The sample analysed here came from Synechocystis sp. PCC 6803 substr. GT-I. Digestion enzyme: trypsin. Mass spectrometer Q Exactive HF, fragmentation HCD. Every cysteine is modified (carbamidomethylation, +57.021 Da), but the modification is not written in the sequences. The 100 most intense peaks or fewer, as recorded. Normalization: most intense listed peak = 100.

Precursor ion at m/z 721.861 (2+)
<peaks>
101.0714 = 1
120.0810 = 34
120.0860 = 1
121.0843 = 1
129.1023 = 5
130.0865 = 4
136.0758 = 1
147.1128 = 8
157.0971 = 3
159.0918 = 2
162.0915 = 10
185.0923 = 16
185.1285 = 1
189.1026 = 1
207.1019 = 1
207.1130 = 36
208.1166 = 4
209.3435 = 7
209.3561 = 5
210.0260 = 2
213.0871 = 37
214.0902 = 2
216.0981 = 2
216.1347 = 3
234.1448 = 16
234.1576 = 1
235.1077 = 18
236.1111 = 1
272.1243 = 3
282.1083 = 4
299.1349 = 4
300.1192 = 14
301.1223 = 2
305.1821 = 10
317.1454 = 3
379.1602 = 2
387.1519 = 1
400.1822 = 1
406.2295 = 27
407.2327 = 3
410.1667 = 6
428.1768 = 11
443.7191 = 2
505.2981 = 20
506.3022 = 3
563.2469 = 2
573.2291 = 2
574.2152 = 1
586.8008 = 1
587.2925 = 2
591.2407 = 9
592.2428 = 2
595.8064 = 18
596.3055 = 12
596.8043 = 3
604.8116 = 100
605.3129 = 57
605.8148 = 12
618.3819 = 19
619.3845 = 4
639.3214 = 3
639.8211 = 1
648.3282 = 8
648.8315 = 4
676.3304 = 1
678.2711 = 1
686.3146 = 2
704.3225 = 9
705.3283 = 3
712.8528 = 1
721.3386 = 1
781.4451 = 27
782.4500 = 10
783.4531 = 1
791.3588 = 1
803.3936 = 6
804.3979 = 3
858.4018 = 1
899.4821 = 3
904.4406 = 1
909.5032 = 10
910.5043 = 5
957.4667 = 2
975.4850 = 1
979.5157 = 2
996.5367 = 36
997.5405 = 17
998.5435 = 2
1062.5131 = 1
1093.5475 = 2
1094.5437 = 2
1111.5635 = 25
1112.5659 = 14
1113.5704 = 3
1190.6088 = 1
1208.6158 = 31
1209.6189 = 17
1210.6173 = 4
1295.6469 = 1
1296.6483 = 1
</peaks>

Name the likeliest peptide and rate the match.
FSPDSQYIVTASK
P(correct): 0.99

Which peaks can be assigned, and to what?
147.1128	y1 +K
234.1448	y2 +S
305.1821	y3 +A
406.2295	y4 +T
505.2981	y5 +V
618.3819	y6 +I
781.4451	y7 +Y
909.5032	y8 +Q
996.5367	y9 +S
1111.5635	y10 +D
1208.6158	y11 +P
604.8116	y11++
1295.6469	y12 +S
648.3282	y12++
235.1077	b2 +FS
129.1023	y1-H2O
130.0865	y1-NH3
216.1347	y2-H2O
979.5157	y9-NH3
1093.5475	y10-H2O
1094.5437	y10-NH3
1190.6088	y11-H2O
595.8064	y11-H2O++
639.3214	y12-H2O++
207.1130	a2
712.8528	precursor-H2O++
157.0971	internal-SP-CO
185.0923	internal-SP
213.0871	internal-PD
216.0981	internal-SQ
282.1083	internal-SPD-H2O
300.1192	internal-SPD
379.1602	internal-SQY
387.1519	internal-SPDS
428.1768	internal-PDSQ
591.2407	internal-PDSQY
704.3225	internal-PDSQYI
101.0714	immonium Q
120.0810	immonium F
136.0758	immonium Y
121.0843	immonium F M+1
208.1166	a2 M+1
214.0902	internal-PD M+1
236.1111	b2 M+1
301.1223	internal-SPD M+1
407.2327	y4 M+1
506.3022	y5 M+1
592.2428	internal-PDSQY M+1
596.3055	y11-H2O++ M+1
596.8043	y11-H2O++ M+2
605.3129	y11++ M+1
605.8148	y11++ M+2
619.3845	y6 M+1
639.8211	y12-H2O++ M+1
648.8315	y12++ M+1
705.3283	internal-PDSQYI M+1
782.4500	y7 M+1
783.4531	y7 M+2
910.5043	y8 M+1
997.5405	y9 M+1
998.5435	y9 M+2
1112.5659	y10 M+1
1113.5704	y10 M+2
1209.6189	y11 M+1
1210.6173	y11 M+2
1296.6483	y12 M+1

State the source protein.
Uncharacterized WD repeat-containing protein sll0163 (sll0163, Q55563), residues 1432 to 1444.

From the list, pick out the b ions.
b2.

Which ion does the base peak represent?
The m/z 604.8116 peak is y11++, meaning the last 11 residues (PDSQYIVTASK), charge 2+.